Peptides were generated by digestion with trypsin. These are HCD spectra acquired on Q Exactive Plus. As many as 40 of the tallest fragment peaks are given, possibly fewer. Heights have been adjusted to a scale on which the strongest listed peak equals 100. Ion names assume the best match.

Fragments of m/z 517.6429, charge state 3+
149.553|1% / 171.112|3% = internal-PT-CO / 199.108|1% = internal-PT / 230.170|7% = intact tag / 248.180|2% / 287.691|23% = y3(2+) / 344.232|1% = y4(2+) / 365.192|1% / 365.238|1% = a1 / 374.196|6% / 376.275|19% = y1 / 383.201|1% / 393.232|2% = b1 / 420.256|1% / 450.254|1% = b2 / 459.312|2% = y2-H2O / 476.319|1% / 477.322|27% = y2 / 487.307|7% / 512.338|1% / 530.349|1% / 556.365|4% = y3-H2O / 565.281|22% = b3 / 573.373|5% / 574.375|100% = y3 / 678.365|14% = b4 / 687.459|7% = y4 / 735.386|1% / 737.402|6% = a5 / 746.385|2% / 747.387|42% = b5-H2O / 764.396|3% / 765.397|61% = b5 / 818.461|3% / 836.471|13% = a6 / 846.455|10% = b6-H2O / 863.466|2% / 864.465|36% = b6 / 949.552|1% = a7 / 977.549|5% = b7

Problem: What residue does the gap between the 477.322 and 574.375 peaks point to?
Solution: The gap equals 97.053 and corresponds to proline (P), which has a residue mass of 97.053.

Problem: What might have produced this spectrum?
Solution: [TMT6plex]-YGDLSVLPTK[TMT6plex] (secure)